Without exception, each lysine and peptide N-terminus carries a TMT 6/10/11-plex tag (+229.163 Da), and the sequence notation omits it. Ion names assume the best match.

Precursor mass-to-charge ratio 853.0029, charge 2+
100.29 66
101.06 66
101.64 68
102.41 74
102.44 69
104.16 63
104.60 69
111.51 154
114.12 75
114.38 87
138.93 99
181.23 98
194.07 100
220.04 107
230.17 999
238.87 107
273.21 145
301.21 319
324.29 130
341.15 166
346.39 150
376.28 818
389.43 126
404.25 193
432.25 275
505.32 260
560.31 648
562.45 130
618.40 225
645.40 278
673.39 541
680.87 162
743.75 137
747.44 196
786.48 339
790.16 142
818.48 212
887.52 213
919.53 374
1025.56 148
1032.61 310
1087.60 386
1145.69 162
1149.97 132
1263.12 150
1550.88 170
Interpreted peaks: cleaved tag at 230.17; a1 at 273.21; b1 at 301.21; y1 at 376.28; a2 at 404.25; b2 at 432.25; y2 at 505.32; b3 at 560.31; y3 at 618.40; a4 at 645.40; b4 at 673.39; y4 at 747.44; b5 at 786.48; y5 at 818.48; b6 at 887.52; y6 at 919.53; y7 at 1032.61; b8 at 1087.60; y8 at 1145.69
Proposed peptides:
* AMQLLTAEIEK (almost certain, 99%)
PTMs: only the fixed ones; Chemical formula: C70[13C]8H135N15[15N]2O22S; Mass error: +0.9 ppm; Matched intensity: 69%; Bonds covered: 10 of 10; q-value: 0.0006; From protein: KH domain-containing, RNA-binding, signal transduction-associated protein 1 (KHDRBS1, A0A8C0TGA7); Residues: 121-131; Observed mass: 1703.991 Da; Order not shown by the fragments: none

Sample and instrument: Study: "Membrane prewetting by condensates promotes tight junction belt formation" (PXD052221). The sample was obtained from Canis lupus familiaris. Sample conditions: strain: MDCK-II. Proteins were subjected to digestion with trypsin. Spectrometer: Orbitrap Fusion Lumos.